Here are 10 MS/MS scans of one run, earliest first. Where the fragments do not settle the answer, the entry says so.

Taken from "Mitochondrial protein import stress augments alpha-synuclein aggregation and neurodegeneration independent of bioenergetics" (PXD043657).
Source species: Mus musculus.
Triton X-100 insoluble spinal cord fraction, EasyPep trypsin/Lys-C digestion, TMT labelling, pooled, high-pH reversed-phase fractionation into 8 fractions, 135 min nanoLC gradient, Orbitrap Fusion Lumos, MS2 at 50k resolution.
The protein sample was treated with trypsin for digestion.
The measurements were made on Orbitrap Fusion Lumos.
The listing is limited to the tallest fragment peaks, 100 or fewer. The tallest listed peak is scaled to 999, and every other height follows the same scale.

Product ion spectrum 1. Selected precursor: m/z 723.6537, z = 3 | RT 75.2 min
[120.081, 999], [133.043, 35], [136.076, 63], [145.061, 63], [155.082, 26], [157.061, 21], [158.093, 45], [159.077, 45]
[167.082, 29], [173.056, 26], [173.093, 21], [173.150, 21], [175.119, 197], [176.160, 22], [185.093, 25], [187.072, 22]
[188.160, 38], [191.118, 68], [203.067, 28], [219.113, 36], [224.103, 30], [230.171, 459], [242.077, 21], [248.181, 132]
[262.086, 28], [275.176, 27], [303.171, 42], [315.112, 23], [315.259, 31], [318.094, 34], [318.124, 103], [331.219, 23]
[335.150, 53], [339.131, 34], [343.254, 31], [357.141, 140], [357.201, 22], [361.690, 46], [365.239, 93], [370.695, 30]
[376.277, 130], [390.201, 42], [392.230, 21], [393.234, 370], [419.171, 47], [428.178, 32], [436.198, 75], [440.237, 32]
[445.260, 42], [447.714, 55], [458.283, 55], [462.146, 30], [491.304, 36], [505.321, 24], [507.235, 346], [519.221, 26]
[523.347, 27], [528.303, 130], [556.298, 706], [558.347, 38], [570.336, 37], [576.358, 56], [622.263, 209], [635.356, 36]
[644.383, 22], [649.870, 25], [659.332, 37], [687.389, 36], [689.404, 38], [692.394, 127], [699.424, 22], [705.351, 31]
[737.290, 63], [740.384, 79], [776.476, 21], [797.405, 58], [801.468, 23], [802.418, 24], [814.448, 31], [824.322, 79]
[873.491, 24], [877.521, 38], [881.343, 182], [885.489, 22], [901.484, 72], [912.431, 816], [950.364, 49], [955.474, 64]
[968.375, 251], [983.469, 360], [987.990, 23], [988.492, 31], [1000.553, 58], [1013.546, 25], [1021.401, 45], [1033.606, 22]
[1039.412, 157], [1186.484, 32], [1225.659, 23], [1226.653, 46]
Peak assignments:
- 175.12: y1 +R
- 335.15: y2 +C(+57.02)
- 436.20: y3 +T
- 507.24: y4 +A
- 622.26: y5 +D
- 737.29: y6 +D
- 824.32: y7 +S
- 881.34: y8 +G
- 968.38: y9 +S
- 1039.41: y10 +A
- 1186.48: y11 +F
- 393.23: b1 +(+229.16)-Y
- 556.30: b2 +Y
- 740.38: b4 +PS
- 797.41: b5 +G
- 912.43: b6 +D
- 983.47: b7 +A
- 158.09: y1-NH3
- 318.12: y2-NH3
- 419.17: y3-NH3
- 950.36: y9-H2O
- 1021.40: y10-H2O
- 365.24: a1
- 528.30: a2
- 955.47: a7
- 145.06: int SG
- 155.08: int AT-H2O
- 159.08: int AS
- 167.08: int PS-H2O
- 173.06: int GD
- 173.09: int AT
- 185.09: int PS
- 187.07: int DA
- 191.12: int AF-CO
- 203.07: int SD
- 219.11: int AF
- 262.09: int TC(+57.02)
- 318.09: int SDD
- 357.14: int PSGD
- 428.18: int PSGDA
- 120.08: imm. F
- 133.04: imm. C(cam)
- 136.08: imm. Y
- 230.17: whole tag
ID: (+229.16)-YYPSGDAFASGSDDATC(+57.02)R (99%)

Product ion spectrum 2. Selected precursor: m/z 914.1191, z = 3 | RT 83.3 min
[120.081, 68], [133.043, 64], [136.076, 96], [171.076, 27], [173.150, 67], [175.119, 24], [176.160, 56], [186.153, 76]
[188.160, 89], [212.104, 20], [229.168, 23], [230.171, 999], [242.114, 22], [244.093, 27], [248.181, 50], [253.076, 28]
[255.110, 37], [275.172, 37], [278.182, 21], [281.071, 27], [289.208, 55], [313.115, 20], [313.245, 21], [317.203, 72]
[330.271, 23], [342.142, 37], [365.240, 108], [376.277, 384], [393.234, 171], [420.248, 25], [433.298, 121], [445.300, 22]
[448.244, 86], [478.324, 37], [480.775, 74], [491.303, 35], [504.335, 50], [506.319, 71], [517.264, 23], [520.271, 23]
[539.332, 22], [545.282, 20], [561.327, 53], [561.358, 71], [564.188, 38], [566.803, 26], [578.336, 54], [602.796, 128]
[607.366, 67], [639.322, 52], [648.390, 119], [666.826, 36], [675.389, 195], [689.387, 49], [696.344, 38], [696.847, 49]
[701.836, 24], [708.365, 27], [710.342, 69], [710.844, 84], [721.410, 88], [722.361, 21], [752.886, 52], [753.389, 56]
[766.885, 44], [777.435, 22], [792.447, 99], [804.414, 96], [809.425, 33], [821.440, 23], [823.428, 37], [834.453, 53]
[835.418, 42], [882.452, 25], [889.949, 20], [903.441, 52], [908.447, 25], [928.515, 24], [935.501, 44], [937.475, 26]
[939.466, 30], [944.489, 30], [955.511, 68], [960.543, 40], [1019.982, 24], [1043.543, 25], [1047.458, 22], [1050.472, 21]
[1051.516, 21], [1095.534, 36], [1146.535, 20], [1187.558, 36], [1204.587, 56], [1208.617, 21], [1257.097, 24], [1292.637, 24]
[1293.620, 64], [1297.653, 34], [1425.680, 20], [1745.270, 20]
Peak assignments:
- 376.28: y1 +K(+229.16)
- 491.30: y2 +D
- 578.34: y3 +S
- 675.39: y4 +P
- 835.42: y5 +C(+57.02)
- 393.23: b1 +(+229.16)-Y
- 506.32: b2 +L
- 607.37: b3 +T
- 721.41: b4 +N
- 792.45: b5 +A
- 955.51: b6 +Y
- 1425.68: b10-NH3
- 365.24: a1
- 478.32: a2
- 908.45: parent-NH3^3
- 120.08: imm. F
- 133.04: imm. C(cam)
- 136.08: imm. Y
- 230.17: whole tag
ID: (+229.16)-YLTNAYSRDEFTNTC(+57.02)PSDK(+229.16) (99%)

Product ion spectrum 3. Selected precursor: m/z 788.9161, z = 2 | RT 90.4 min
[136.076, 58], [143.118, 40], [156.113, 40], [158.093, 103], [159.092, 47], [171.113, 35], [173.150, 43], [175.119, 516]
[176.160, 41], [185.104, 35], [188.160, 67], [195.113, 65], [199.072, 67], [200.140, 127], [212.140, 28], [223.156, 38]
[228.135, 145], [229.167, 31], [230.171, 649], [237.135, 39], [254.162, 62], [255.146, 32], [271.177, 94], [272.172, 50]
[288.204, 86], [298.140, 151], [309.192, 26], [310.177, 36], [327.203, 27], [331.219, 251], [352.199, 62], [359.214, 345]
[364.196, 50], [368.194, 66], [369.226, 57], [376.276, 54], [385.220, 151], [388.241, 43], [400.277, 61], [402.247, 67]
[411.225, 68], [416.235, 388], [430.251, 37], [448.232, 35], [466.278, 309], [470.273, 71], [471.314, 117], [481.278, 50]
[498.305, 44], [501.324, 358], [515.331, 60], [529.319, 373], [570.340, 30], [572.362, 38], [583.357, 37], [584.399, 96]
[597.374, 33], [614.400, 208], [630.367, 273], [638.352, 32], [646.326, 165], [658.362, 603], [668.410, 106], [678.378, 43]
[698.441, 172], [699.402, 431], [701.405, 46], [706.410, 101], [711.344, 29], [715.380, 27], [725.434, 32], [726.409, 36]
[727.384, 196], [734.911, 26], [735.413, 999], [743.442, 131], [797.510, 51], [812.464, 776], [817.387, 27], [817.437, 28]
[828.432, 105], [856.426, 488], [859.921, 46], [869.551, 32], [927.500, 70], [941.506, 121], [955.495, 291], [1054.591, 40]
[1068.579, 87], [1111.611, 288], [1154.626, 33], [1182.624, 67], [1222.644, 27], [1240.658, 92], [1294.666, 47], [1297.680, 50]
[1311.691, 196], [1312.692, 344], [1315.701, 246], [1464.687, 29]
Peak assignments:
- 175.12: y1 +R
- 288.20: y2 +L
- 402.25: y3 +N
- 416.24: b2 +(+229.16)-AD
- 529.32: b3 +L
- 658.36: b4 +E
- 158.09: y1-NH3
- 271.18: y2-NH3
- 385.22: y3-NH3
- 388.24: a2
- 501.32: a3
- 630.37: a4
- 230.17: whole tag
ID: (+229.16)-ADLEM(+15.99)QIENLR (60%)

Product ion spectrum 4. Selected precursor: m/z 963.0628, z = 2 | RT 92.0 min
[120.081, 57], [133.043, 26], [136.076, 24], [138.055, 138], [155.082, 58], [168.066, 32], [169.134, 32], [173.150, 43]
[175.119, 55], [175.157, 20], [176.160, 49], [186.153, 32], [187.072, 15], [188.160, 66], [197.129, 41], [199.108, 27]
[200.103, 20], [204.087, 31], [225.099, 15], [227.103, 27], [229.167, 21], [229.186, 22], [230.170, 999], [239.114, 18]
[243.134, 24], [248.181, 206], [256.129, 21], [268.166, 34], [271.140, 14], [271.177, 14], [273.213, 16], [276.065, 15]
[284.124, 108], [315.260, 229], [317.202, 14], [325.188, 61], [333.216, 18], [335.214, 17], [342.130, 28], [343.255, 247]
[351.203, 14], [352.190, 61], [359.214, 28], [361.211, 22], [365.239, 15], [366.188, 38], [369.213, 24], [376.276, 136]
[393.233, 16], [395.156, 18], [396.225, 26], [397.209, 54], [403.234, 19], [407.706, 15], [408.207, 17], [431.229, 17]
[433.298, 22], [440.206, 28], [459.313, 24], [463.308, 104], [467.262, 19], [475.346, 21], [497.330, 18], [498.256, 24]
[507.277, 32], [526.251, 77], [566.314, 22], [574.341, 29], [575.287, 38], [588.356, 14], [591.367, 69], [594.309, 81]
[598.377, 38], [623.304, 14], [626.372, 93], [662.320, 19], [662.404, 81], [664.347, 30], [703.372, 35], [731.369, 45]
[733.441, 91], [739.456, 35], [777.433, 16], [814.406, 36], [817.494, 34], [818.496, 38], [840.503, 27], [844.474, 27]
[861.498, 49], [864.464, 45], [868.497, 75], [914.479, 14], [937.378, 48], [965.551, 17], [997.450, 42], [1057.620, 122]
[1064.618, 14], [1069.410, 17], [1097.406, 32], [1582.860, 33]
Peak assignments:
- 376.28: y1 +K(+229.16)
- 463.31: y2 +S
- 591.37: y3 +Q
- 662.40: y4 +A
- 733.44: y5 +A
- 861.50: y6 +Q
- 1057.62: y8 +PV
- 1582.86: y13
- 343.26: b1 +(+229.16)-L
- 497.33: b3 +PG
- 626.37: b4 +E
- 739.46: b5 +L
- 868.50: b6 +E
- 965.55: b7 +P
- 1064.62: b8 +V
- 574.34: y3-NH3
- 844.47: y6-NH3
- 315.26: a1
- 598.38: a4
- 840.50: a6
- 271.14: int QAA
- 284.12: int PGE
- 325.19: int PVQ
- 396.23: int PVQA
- 397.21: int PGEL
- 467.26: int PVQAA
- 526.25: int PGELE
- 623.30: int PGELEP
- 230.17: whole tag
ID: (+229.16)-LPGELEPVQAAQSK(+229.16) (99%)

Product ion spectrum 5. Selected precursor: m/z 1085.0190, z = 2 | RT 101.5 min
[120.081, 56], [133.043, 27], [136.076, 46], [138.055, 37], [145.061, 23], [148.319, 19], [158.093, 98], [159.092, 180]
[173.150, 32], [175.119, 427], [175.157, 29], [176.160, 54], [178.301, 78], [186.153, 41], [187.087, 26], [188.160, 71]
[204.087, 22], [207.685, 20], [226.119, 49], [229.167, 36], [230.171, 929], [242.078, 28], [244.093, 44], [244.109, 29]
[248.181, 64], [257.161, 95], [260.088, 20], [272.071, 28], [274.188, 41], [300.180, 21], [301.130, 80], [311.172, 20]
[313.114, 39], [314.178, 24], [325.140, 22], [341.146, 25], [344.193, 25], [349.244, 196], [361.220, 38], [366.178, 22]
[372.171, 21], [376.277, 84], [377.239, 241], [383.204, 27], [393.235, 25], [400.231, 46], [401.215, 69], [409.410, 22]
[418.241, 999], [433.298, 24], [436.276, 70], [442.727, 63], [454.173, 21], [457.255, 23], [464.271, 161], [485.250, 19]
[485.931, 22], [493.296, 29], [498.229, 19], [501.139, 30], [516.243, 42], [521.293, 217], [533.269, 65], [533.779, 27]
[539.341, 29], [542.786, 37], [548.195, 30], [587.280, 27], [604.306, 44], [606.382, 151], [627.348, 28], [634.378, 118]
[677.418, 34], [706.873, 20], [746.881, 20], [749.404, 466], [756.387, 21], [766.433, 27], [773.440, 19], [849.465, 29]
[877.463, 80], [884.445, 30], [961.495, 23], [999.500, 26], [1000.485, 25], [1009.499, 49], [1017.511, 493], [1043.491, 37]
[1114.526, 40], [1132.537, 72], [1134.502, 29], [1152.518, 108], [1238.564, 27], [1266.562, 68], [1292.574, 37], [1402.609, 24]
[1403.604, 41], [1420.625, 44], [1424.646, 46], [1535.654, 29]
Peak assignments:
- 175.12: y1 +R
- 274.19: y2 +V
- 361.22: y3 +S
- 418.24: y4 +G
- 533.27: y5 +D
- 604.31: y6 +A
- 1017.51: y10
- 1132.54: y11 +D
- 1292.57: y12 +C(+57.02)
- 1420.63: y13 +Q
- 1535.65: y14 +D
- 377.24: b1 +(+229.16)-F
- 464.27: b2 +S
- 521.29: b3 +G
- 634.38: b4 +L
- 749.40: b5 +D
- 877.46: b6 +Q
- 1152.52: b8 +C(+57.02)D
- 1266.56: b10 +GG
- 158.09: y1-NH3
- 257.16: y2-NH3
- 344.19: y3-NH3
- 400.23: y4-H2O
- 401.22: y4-NH3
- 516.24: y5-NH3
- 587.28: y6-NH3
- 999.50: y10-H2O
- 1000.49: y10-NH3
- 1114.53: y11-H2O
- 1402.61: y13-H2O
- 1403.60: y13-NH3
- 1134.50: b8-H2O
- 349.24: a1
- 436.28: a2
- 493.30: a3
- 606.38: a4
- 849.47: a6
- 1238.56: a10
- 145.06: int SG
- 242.08: int DGS-H2O
- 244.09: int DQ
- 244.11: int GW
- 260.09: int DGS
- 301.13: int GGW
- 120.08: imm. F
- 133.04: imm. C(cam)
- 159.09: imm. W
- 230.17: whole tag
ID: (+229.16)-FSGLDQC(+57.02)DGGWLADGSVR (99%)

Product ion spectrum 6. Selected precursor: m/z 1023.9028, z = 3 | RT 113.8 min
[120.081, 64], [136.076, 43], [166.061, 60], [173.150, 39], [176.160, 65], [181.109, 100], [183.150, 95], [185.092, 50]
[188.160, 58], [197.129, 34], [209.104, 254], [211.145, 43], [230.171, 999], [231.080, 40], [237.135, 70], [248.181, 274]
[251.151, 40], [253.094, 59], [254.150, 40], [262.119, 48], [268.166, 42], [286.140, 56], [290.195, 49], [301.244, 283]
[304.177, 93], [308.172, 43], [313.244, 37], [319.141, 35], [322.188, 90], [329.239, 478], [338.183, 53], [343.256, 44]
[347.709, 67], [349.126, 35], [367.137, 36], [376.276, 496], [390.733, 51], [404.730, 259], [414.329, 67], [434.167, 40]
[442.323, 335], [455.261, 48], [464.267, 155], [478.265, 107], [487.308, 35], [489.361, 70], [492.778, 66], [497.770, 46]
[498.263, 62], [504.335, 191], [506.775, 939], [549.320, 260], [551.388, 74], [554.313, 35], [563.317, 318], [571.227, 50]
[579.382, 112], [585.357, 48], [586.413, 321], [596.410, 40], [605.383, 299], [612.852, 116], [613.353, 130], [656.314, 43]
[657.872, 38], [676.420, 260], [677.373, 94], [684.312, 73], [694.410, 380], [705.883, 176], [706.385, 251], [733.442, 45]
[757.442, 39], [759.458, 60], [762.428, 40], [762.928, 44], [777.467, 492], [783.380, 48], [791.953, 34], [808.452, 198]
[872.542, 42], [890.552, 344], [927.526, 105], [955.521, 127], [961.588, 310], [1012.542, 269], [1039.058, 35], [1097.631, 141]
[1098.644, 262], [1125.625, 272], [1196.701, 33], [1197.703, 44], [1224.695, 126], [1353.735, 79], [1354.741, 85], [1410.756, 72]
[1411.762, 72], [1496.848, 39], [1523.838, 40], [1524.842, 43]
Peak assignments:
- 376.28: y1 +K(+229.16)
- 504.34: y2 +Q
- 605.38: y3 +T
- 676.42: y4 +A
- 777.47: y5 +T
- 890.55: y6 +I
- 961.59: y7 +A
- 1098.64: y8 +H
- 329.24: b1 +(+229.16)-V
- 442.32: b2 +I
- 579.38: b3 +H
- 290.20: b3^2
- 694.41: b4 +D
- 347.71: b4^2
- 808.45: b5 +N
- 404.73: b5^2
- 955.52: b6 +F
- 478.27: b6^2
- 1012.54: b7 +G
- 506.78: b7^2
- 1125.63: b8 +I
- 563.32: b8^2
- 1224.70: b9 +V
- 612.85: b9^2
- 1353.74: b10 +E
- 677.37: b10^2
- 1410.76: b11 +G
- 705.88: b11^2
- 1523.84: b12 +L
- 762.43: b12^2
- 487.31: y2-NH3
- 759.46: y5-H2O
- 872.54: y6-H2O
- 497.77: b7-H2O^2
- 498.26: b7-NH3^2
- 554.31: b8-H2O^2
- 301.24: a1
- 414.33: a2
- 551.39: a3
- 927.53: a6
- 1097.63: a8
- 1196.70: a9
- 181.11: int HA-CO
- 209.10: int HA
- 237.14: int VH
- 251.15: int IH
- 253.09: int HD
- 262.12: int NF
- 286.14: int VEG
- 308.17: int VHA
- 319.14: int NFG
- 322.19: int HAI
- 338.18: int TVH
- 367.14: int HDN
- 434.17: int DNFG
- 120.08: imm. F
- 230.17: whole tag
- 613.35: b9^2 iso1
- 706.39: b11^2 iso1
- 762.93: b12^2 iso1
- 1197.70: a9 iso1
- 1354.74: b10 iso1
- 1411.76: b11 iso1
- 1524.84: b12 iso1
ID: (+229.16)-VIHDNFGIVEGLM(+15.99)TTVHAITATQK(+229.16) (99%)

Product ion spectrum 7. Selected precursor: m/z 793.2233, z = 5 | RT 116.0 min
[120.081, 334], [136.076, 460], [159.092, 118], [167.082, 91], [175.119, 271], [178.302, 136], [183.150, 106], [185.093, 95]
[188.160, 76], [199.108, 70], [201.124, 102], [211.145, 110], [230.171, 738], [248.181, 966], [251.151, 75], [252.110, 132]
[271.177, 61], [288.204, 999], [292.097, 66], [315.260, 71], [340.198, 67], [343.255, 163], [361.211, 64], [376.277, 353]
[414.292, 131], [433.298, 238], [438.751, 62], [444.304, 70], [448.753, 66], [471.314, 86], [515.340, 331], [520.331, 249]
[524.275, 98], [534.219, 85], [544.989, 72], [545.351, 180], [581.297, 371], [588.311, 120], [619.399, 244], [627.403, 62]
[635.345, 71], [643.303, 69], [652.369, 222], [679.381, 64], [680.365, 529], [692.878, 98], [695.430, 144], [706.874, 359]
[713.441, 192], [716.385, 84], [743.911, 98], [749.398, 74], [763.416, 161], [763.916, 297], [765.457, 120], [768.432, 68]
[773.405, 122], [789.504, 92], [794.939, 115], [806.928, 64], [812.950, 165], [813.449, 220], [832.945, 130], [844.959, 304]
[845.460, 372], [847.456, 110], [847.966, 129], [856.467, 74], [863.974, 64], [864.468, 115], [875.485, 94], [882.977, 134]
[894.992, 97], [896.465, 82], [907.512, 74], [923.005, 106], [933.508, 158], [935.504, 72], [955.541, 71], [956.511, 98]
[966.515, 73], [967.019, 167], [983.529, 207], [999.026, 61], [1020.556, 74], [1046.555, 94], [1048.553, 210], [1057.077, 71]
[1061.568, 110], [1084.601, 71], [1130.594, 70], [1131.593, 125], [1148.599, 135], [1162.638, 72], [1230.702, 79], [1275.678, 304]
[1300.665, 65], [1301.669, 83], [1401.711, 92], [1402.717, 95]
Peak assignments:
- 175.12: y1 +R
- 288.20: y2 +L
- 588.31: y5 +NAD
- 983.53: y9
- 1130.59: y10 +F
- 743.91: y13^2 +SLR
- 844.96: y15^2 +TT
- 923.01: y17^2 +GV
- 966.52: y18^2 +S
- 896.47: y25^3
- 343.26: b1 +(+229.16)-L
- 414.29: b2 +A
- 515.34: b3 +T
- 713.44: b5 +PT
- 1048.55: b8 +YGD
- 1275.68: b10 +LN
- 706.87: b11^2 +H
- 763.42: b12^2 +L
- 812.95: b13^2 +V
- 856.47: b14^2 +S
- 271.18: y2-NH3
- 635.35: y11-NH3^2
- 695.43: b5-H2O
- 847.46: b14-H2O^2
- 882.98: b15-H2O^2
- 315.26: a1
- 1020.56: a8
- 292.10: int M(+15.99)SG
- 534.22: int PTYGD
- 120.08: imm. F
- 136.08: imm. Y
- 230.17: whole tag
- 763.92: b12^2 iso1
- 813.45: b13^2 iso1
- 845.46: y15^2 iso1
ID: (+229.16)-LATPTYGDLNHLVSATM(+15.99)SGVTTSLRFPGQLNADLR (99%)

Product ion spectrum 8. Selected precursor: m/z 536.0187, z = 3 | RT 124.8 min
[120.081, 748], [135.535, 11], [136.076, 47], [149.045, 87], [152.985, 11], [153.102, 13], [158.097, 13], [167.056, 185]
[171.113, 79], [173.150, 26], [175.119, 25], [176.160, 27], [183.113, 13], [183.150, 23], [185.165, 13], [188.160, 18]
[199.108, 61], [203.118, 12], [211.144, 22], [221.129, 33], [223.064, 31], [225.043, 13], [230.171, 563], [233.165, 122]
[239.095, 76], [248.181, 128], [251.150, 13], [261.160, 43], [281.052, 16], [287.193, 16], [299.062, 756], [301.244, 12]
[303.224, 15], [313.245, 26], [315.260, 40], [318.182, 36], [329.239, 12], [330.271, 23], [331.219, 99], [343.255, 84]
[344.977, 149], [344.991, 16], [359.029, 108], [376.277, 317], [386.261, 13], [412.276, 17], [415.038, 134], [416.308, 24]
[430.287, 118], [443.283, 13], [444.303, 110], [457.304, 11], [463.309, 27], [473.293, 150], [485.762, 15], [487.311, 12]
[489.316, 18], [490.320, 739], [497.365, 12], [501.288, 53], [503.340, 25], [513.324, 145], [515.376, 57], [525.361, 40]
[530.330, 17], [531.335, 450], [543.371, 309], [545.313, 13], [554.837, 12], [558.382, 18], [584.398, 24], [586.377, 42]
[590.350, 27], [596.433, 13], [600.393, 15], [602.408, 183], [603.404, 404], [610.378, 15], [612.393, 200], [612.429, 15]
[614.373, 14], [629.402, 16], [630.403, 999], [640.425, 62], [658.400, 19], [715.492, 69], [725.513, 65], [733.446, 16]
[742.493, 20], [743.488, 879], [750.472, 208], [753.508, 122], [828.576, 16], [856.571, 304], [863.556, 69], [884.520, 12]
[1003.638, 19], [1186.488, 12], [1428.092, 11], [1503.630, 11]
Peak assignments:
- 376.28: y1 +K(+229.16)
- 490.32: y2 +N
- 603.40: y3 +L
- 750.47: y4 +F
- 863.56: y5 +L
- 331.22: b1 +(+229.16)-T
- 444.30: b2 +I
- 531.34: b3 +S
- 630.40: b4 +V
- 743.49: b5 +I
- 856.57: b6 +L
- 1003.64: b7 +F
- 473.29: y2-NH3
- 586.38: y3-NH3
- 733.45: y4-NH3
- 513.32: b3-H2O
- 612.39: b4-H2O
- 303.22: a1
- 416.31: a2
- 503.34: a3
- 602.41: a4
- 715.49: a5
- 828.58: a6
- 233.17: int LF-CO
- 261.16: int LF
- 120.08: imm. F
- 230.17: whole tag
ID: (+229.16)-TISVILFLNK(+229.16) (99%)

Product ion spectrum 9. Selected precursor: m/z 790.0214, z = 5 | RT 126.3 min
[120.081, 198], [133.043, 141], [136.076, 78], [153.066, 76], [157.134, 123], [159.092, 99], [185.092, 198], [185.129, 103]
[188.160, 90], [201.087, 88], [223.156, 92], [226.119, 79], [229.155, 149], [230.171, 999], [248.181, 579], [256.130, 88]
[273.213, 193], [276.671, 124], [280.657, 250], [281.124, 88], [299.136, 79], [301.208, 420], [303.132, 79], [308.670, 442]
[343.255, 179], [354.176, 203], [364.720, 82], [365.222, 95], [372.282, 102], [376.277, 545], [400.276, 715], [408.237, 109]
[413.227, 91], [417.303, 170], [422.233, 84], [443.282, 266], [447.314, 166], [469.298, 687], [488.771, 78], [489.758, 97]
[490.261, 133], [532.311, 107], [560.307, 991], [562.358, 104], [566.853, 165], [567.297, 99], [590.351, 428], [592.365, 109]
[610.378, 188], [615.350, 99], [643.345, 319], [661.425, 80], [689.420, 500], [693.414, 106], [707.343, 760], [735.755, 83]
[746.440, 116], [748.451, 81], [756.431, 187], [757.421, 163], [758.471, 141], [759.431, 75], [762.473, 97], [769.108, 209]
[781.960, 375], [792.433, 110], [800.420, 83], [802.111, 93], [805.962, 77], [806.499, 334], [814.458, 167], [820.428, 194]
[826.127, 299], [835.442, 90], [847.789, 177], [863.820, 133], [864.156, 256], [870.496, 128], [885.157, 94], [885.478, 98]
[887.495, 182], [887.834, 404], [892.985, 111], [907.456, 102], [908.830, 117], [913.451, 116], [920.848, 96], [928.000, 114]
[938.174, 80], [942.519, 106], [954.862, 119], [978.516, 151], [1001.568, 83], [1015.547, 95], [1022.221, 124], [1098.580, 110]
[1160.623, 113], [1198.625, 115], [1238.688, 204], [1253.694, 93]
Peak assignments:
- 376.28: y1 +K(+229.16)
- 447.31: y2 +A
- 610.38: y3 +Y
- 870.50: y5 +LM(+15.99)
- 301.21: b1 +(+229.16)-A
- 400.28: b2 +V
- 560.31: b3 +C(+57.02)
- 707.34: b4 +M(+15.99)
- 820.43: b5 +L
- 907.46: b6 +S
- 592.37: y3-H2O
- 693.41: y4-CH4SO
- 806.50: y5-CH4SO
- 643.35: b4-CH4SO
- 756.43: b5-CH4SO
- 273.21: a1
- 372.28: a2
- 532.31: a3
- 792.43: a5
- 303.13: int SNT
- 757.42: int DHK(+229.16)F
- 120.08: imm. F
- 133.04: imm. C(cam)
- 136.08: imm. Y
- 159.09: imm. W
- 230.17: whole tag
ID: (+229.16)-AVC(+57.02)M(+15.99)LSNTTAIAEAWARLDHK(+229.16)FDLM(+15.99)YAK(+229.16) (90%)

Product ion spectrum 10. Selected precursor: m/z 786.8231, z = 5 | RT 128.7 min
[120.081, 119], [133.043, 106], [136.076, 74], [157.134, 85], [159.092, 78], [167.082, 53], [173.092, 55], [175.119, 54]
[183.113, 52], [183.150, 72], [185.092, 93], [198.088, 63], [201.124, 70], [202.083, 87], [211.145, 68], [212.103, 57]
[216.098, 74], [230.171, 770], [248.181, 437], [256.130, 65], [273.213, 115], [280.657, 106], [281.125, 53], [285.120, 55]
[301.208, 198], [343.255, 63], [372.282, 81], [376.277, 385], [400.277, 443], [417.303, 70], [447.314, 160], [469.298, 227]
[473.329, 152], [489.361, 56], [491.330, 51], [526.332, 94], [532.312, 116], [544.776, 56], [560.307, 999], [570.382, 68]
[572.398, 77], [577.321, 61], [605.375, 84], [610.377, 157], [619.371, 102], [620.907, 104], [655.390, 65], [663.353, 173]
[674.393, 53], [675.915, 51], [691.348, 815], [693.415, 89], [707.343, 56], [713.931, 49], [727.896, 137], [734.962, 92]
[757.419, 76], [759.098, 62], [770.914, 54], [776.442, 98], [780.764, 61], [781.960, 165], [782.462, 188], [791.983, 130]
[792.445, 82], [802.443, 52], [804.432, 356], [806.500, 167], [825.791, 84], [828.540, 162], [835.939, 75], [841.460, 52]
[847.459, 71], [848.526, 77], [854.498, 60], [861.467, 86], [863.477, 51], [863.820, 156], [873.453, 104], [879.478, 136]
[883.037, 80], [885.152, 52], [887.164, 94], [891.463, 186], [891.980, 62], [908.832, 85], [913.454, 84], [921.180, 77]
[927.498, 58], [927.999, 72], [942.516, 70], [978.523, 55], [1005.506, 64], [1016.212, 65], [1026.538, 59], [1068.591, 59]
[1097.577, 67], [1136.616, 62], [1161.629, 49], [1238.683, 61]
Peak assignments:
- 376.28: y1 +K(+229.16)
- 447.31: y2 +A
- 610.38: y3 +Y
- 757.42: y4 +M(+15.99)
- 301.21: b1 +(+229.16)-A
- 400.28: b2 +V
- 560.31: b3 +C(+57.02)
- 691.35: b4 +M
- 804.43: b5 +L
- 891.46: b6 +S
- 1005.51: b7 +N
- 693.42: y4-CH4SO
- 806.50: y5-CH4SO
- 1068.59: y7-CH4SO
- 1161.63: y15-NH3^2
- 873.45: b6-H2O
- 273.21: a1
- 372.28: a2
- 532.31: a3
- 663.35: a4
- 776.44: a5
- 120.08: imm. F
- 133.04: imm. C(cam)
- 136.08: imm. Y
- 159.09: imm. W
- 230.17: whole tag
ID: (+229.16)-AVC(+57.02)MLSNTTAIAEAWARLDHK(+229.16)FDLM(+15.99)YAK(+229.16) (90%)